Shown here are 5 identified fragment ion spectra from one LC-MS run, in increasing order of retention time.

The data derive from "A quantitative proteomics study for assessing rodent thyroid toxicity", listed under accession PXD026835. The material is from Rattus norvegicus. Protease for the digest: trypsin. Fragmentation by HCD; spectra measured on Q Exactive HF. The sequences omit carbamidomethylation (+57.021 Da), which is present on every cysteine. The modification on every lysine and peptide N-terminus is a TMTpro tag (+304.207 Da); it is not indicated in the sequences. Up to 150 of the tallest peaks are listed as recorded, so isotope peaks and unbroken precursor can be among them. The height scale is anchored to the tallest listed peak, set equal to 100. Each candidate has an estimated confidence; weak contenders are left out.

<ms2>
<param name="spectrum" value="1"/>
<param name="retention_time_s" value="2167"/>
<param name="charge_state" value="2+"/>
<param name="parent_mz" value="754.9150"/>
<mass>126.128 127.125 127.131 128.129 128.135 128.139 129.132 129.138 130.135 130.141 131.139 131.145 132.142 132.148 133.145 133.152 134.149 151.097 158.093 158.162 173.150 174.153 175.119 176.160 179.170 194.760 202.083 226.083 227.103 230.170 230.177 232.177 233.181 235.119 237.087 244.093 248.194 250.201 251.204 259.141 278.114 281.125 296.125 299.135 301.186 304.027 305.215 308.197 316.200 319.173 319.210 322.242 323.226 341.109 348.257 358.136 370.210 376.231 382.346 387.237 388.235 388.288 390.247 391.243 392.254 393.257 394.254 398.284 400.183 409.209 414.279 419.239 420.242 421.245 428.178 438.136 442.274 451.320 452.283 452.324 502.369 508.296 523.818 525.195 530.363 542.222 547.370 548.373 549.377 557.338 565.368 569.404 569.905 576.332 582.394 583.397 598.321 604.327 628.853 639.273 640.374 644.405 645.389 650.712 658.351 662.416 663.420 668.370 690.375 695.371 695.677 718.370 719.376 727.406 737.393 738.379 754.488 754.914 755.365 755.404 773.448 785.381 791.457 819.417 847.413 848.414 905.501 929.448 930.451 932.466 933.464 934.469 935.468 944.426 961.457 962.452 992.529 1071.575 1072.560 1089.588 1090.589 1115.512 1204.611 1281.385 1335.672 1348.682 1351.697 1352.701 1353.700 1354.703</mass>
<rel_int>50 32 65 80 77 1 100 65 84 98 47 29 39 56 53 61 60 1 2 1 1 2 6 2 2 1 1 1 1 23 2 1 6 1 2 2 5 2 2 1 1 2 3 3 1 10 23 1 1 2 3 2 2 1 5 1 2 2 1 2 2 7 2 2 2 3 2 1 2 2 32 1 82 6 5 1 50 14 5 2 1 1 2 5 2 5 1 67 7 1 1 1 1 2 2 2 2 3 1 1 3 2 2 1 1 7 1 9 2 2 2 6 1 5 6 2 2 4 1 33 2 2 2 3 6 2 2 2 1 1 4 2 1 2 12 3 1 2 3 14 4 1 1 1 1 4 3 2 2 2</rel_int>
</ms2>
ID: DPSNENPK (confident, 99%)
Mods: only the fixed ones; Cleavages seen: 7 of 7; Protein: RNA helicase (Rig1, A0A8I6GKW7); Protein positions: 604-611; Order taken from the database: none
Peak annotations: tag reporter = 126.128; tag reporter = 127.125; tag reporter = 127.131; tag reporter = 128.129; tag reporter = 128.135; tag reporter = 128.139; tag reporter = 129.132; tag reporter = 129.138; tag reporter = 130.135; tag reporter = 130.141; tag reporter = 131.139; tag reporter = 131.145; tag reporter = 132.142; tag reporter = 132.148; tag reporter = 133.145; tag reporter = 133.152; tag reporter = 134.149; int(SN) = 202.083; int(NE-H2O) = 226.083; int(NE) = 244.093; int(PSN-H2O) = 281.125; int(PSN) = 299.135; tag ion = 305.215; int(NEN) = 358.136; b_1 = 420.242; b_1 isotope = 421.245; int(PSNE) = 428.178; y_1 = 451.320; y_1 isotope = 452.324; y_2-H2O = 530.363; int(PSNEN) = 542.222; y_2 = 548.373; y_2 isotope = 549.377; a_3 = 576.332; b_3 = 604.327; int(PSNENP) = 639.273; y_3-H2O = 644.405; y_3-NH3 = 645.389; y_3 = 662.416; y_3 isotope = 663.420; a_4 = 690.375; b_4 = 718.370; b_4 isotope = 719.376; p^2+ = 754.914; y_4-H2O = 773.448; y_4 = 791.457; a_5 = 819.417; b_5 = 847.413; b_5 isotope = 848.414; y_5 = 905.501; a_6 = 933.464; a_6 isotope = 934.469; a_6 2nd isotope = 935.468; b_6-NH3 = 944.426; b_6 = 961.457; b_6 isotope = 962.452; y_6 = 992.529; y_7-H2O = 1071.575; y_7-NH3 = 1072.560; y_7 = 1089.588; y_7 isotope = 1090.589

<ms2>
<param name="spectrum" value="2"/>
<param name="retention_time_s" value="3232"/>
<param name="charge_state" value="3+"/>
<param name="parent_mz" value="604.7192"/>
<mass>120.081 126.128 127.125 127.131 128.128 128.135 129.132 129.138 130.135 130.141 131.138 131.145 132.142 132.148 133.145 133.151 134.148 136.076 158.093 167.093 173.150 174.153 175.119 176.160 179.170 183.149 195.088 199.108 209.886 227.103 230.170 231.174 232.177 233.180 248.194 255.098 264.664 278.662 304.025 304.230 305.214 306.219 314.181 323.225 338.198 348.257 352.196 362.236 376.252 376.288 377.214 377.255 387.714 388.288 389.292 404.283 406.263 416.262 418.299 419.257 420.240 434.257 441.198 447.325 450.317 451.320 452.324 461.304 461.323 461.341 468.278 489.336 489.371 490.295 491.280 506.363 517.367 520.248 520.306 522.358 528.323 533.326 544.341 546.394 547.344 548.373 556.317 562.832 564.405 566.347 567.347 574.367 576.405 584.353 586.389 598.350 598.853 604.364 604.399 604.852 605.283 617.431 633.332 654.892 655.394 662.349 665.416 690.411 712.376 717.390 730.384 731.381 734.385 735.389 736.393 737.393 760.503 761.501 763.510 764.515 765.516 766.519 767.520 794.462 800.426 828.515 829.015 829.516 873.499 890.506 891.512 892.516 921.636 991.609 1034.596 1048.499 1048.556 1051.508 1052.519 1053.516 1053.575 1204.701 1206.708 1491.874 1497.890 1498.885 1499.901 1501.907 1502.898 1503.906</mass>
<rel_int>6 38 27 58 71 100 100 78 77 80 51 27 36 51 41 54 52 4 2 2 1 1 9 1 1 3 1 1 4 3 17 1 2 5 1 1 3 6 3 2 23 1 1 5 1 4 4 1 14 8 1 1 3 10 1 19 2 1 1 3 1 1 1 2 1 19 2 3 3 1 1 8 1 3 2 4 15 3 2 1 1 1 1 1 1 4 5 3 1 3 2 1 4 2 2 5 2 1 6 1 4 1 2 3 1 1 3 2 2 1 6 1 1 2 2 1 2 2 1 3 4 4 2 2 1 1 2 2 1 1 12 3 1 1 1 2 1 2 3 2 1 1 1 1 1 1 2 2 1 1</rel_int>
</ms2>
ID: ALKPEVDK (confident, 99%)
Mods: only the fixed ones; Cleavages seen: 7 of 7; Protein: Catenin alpha-1 (Ctnna1, Q5U302); Protein positions: 193-200; Order taken from the database: none
Peak annotations: tag reporter = 126.128; tag reporter = 127.125; tag reporter = 127.131; tag reporter = 128.128; tag reporter = 128.135; tag reporter = 129.132; tag reporter = 129.138; tag reporter = 130.135; tag reporter = 130.141; tag reporter = 131.138; tag reporter = 131.145; tag reporter = 132.142; tag reporter = 132.148; tag reporter = 133.145; tag reporter = 133.151; tag reporter = 134.148; tag ion = 305.214; tag ion isotope = 306.219; a_1 = 348.257; b_1 = 376.252; b_1 isotope = 377.255; int(PEVD) = 441.198; y_1 = 451.320; y_1 isotope = 452.324; b_3^2+ = 461.323; a_2 = 461.341; b_2 = 489.336; y_2 = 566.347; y_2 isotope = 567.347; b_5^2+ = 574.367; y_3 = 665.416; y_4 = 794.462; y_5-H2O = 873.499; y_5 = 891.512; y_5 isotope = 892.516; b_3 = 921.636

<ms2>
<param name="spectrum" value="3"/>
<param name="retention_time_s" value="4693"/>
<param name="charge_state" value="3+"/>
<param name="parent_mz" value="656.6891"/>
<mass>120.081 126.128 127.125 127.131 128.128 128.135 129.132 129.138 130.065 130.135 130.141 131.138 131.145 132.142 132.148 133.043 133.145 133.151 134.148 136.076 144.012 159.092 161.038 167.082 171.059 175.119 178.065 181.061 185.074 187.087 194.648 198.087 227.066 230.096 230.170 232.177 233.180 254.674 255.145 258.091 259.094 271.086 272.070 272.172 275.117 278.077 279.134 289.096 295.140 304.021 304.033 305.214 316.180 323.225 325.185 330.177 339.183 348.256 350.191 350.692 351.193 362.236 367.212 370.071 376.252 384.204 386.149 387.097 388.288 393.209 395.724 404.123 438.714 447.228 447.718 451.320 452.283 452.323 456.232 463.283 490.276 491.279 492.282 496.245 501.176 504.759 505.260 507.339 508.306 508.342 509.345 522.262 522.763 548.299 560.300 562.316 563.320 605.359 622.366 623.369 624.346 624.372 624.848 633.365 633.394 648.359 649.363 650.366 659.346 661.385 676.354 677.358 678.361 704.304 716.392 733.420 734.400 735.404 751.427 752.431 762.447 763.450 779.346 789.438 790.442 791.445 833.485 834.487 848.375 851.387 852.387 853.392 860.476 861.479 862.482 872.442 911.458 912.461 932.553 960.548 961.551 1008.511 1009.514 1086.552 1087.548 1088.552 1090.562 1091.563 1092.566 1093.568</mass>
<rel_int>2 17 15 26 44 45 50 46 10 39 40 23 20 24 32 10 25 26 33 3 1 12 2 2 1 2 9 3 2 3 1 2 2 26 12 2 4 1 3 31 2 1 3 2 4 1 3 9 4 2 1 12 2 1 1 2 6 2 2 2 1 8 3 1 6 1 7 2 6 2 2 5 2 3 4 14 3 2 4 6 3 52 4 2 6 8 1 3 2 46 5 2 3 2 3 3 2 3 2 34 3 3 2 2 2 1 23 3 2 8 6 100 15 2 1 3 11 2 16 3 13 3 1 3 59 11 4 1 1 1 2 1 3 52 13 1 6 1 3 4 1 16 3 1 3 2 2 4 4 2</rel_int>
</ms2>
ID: GEWLAVPCQDGK (confident, 99%)
Mods: only the fixed ones; Cleavages seen: 11 of 11; Order taken from the database: none
Peak annotations: tag reporter = 126.128; tag reporter = 127.125; tag reporter = 127.131; tag reporter = 128.128; tag reporter = 128.135; tag reporter = 129.132; tag reporter = 129.138; tag reporter = 130.135; tag reporter = 130.141; tag reporter = 131.138; tag reporter = 131.145; tag reporter = 132.142; tag reporter = 132.148; immonium C(cam) = 133.043; tag reporter = 133.145; tag reporter = 133.151; tag reporter = 134.148; immonium W = 159.092; int(PC-CO) = 230.096; y_2^2+ = 254.674; int(PC) = 258.091; int(PC) isotope = 259.094; int(CQ) = 289.096; tag ion = 305.214; b_1 = 362.236; y_4-H2O^2+ = 367.212; int(PCQ) = 386.149; int(CQD) = 404.123; y_5-H2O^2+ = 447.228; y_5-NH3^2+ = 447.718; y_1 = 451.320; y_1 isotope = 452.323; y_5^2+ = 456.232; a_2 = 463.283; b_2 = 491.279; b_2 isotope = 492.282; y_6-NH3^2+ = 496.245; int(PCQD) = 501.176; y_6^2+ = 504.759; y_6^2+ isotope = 505.260; y_2 = 508.342; y_2 isotope = 509.345; y_3-H2O = 605.359; y_3 = 623.369; y_3 isotope = 624.372; a_3 = 649.363; a_3 isotope = 650.366; b_3-H2O = 659.346; b_3 = 677.358; b_3 isotope = 678.361; y_4-H2O = 733.420; y_4-NH3 = 734.400; y_4-NH3 isotope = 735.404; y_4 = 751.427; y_4 isotope = 752.431; a_4 = 762.447; a_4 isotope = 763.450; b_4 = 790.442; b_4 isotope = 791.445; a_5 = 833.485; a_5 isotope = 834.487; b_5 = 861.479; b_5 isotope = 862.482; y_5 = 911.458; y_5 isotope = 912.461; a_6 = 932.553; b_6 = 960.548; b_6 isotope = 961.551; y_6 = 1008.511; y_6 isotope = 1009.514; y_7-NH3 = 1090.562

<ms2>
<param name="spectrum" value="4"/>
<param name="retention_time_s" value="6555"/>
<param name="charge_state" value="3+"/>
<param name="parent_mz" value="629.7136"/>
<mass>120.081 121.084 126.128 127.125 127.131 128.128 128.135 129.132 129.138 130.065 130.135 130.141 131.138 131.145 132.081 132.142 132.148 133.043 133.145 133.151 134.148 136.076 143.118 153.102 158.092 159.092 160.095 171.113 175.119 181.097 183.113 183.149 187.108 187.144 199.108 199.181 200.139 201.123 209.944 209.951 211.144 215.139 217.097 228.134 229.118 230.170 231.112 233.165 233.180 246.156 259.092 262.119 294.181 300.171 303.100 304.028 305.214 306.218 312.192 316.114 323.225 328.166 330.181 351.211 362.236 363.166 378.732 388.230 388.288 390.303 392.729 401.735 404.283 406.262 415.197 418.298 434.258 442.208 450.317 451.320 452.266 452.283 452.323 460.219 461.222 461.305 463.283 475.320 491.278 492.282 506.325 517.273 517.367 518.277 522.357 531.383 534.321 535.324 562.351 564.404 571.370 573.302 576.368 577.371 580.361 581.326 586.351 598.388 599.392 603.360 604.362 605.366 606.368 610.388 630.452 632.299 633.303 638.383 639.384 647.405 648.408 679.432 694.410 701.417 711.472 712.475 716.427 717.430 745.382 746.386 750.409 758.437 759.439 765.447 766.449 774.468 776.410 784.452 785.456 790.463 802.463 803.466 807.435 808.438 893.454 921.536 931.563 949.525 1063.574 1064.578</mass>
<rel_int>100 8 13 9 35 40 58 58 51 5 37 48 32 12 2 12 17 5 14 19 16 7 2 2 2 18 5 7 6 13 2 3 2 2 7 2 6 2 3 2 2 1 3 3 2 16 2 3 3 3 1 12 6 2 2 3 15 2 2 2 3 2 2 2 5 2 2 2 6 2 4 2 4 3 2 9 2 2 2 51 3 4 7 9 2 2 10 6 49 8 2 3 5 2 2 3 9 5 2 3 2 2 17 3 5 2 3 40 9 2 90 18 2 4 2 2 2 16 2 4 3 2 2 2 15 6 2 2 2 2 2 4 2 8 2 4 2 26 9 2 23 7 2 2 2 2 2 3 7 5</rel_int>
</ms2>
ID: GELPTFNILFK (confident, 99%)
Mods: only the fixed ones; Cleavages seen: 10 of 10; Protein: Cytochrome P450 2A2 (Cyp2a2, P15149); Protein positions: 101-111; Order taken from the database: none
Peak annotations: immonium F = 120.081; immonium F isotope = 121.084; tag reporter = 126.128; tag reporter = 127.125; tag reporter = 127.131; tag reporter = 128.128; tag reporter = 128.135; tag reporter = 129.132; tag reporter = 129.138; tag reporter = 130.135; tag reporter = 130.141; tag reporter = 131.138; tag reporter = 131.145; tag reporter = 132.142; tag reporter = 132.148; tag reporter = 133.145; tag reporter = 133.151; tag reporter = 134.148; int(PT-CO) = 171.113; int(PT-H2O) = 181.097; int(LP-CO) = 183.149; int(PT) = 199.108; int(NI-CO) = 200.139; int(LP) = 211.144; int(NI) = 228.134; int(FN) = 262.119; int(LPT-H2O) = 294.181; tag ion = 305.214; tag ion isotope = 306.218; int(LPT) = 312.192; b_1 = 362.236; int(TFN) = 363.166; y_1 = 451.320; y_1 isotope = 452.323; int(PTFN) = 460.219; int(PTFN) isotope = 461.222; a_2 = 463.283; b_2 = 491.278; b_2 isotope = 492.282; int(PTFNI) = 573.302; a_3 = 576.368; a_3 isotope = 577.371; b_3-H2O = 586.351; y_2 = 598.388; y_2 isotope = 599.392; b_3 = 604.362; b_3 isotope = 605.366; b_3 2nd isotope = 606.368; b_4 = 701.417; y_3 = 711.472; y_3 isotope = 712.475; a_5 = 774.468; b_5-H2O = 784.452; b_5-H2O isotope = 785.456; b_5 = 802.463; b_5 isotope = 803.466; a_6 = 921.536; b_6 = 949.525; b_7 = 1063.574; b_7 isotope = 1064.578
Likely interfering peptide: TGALCWFLDEAAAR/3 at m/z 628.99, with y_1 = 175.119; y_2 = 246.156; y_4 = 388.230; y_5 = 517.273; b_3 = 534.321; y_6 = 632.299; b_4 = 647.405; y_7 = 745.382; b_5 = 807.435

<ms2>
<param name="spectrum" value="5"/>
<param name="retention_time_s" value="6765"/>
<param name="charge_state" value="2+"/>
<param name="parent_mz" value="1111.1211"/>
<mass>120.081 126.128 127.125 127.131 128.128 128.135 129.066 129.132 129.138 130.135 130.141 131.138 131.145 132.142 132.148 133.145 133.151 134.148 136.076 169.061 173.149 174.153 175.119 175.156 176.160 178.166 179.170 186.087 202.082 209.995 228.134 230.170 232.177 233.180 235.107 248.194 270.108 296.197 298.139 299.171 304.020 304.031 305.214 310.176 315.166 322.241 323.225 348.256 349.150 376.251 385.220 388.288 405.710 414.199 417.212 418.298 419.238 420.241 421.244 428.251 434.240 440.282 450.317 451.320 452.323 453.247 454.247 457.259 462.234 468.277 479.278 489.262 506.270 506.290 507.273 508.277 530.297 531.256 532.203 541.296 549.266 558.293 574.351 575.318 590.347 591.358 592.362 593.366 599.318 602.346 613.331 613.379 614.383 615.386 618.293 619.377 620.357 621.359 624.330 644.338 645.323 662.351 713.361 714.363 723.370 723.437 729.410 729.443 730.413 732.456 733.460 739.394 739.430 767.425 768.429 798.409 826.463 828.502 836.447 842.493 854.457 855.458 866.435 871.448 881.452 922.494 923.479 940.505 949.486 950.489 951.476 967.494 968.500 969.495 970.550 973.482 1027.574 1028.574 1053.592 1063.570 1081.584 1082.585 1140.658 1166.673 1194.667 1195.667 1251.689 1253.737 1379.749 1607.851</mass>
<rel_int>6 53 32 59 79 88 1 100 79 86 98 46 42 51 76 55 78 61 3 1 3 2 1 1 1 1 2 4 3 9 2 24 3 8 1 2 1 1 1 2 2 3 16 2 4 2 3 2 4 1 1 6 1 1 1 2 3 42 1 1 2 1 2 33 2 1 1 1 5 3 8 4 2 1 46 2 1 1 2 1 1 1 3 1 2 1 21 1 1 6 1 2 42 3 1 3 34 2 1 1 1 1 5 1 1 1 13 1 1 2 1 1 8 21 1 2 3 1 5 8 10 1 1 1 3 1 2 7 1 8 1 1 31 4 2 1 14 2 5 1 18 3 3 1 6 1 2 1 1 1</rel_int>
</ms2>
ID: DSIFSNLIGQLDYK (confident, 99%)
Mods: only the fixed ones; Cleavages seen: 13 of 13; Protein: Trifunctional enzyme subunit alpha, mitochondrial (Hadha, Q64428); Protein positions: 423-436; Order taken from the database: none
Peak annotations: immonium F = 120.081; tag reporter = 126.128; tag reporter = 127.125; tag reporter = 127.131; tag reporter = 128.128; tag reporter = 128.135; tag reporter = 129.132; tag reporter = 129.138; tag reporter = 130.135; tag reporter = 130.141; tag reporter = 131.138; tag reporter = 131.145; tag reporter = 132.142; tag reporter = 132.148; tag reporter = 133.145; tag reporter = 133.151; tag reporter = 134.148; immonium Y = 136.076; int(GQ) = 186.087; int(SN) = 202.082; int(NL) = 228.134; int(FS) = 235.107; int(IGQ) = 299.171; tag ion = 305.214; int(SNL) = 315.166; int(FSN) = 349.150; int(GQLD) = 414.199; b_1 = 420.241; b_1 isotope = 421.244; int(SNLI) = 428.251; y_1 = 451.320; y_1 isotope = 452.323; int(IFSN) = 462.234; a_2 = 479.278; b_2-H2O = 489.262; b_2 = 507.273; b_2 isotope = 508.277; a_3 = 592.362; a_3 isotope = 593.366; b_3-H2O = 602.346; y_2 = 614.383; y_2 isotope = 615.386; b_3 = 620.357; b_3 isotope = 621.359; y_3 = 729.410; y_3 isotope = 730.413; a_4 = 739.430; b_4 = 767.425; b_4 isotope = 768.429; a_5 = 826.463; b_5-H2O = 836.447; y_4 = 842.493; b_5 = 854.457; b_5 isotope = 855.458; a_6 = 940.505; b_6-H2O = 950.489; b_6-NH3 = 951.476; b_6 = 968.500; b_6 isotope = 969.495; y_5 = 970.550; y_6 = 1027.574; y_6 isotope = 1028.574; a_7 = 1053.592; b_7-H2O = 1063.570; b_7 = 1081.584; b_7 isotope = 1082.585; y_7 = 1140.658; a_8 = 1166.673; b_8 = 1194.667; b_8 isotope = 1195.667; b_9 = 1251.689; y_8 = 1253.737; b_10 = 1379.749; b_12 = 1607.851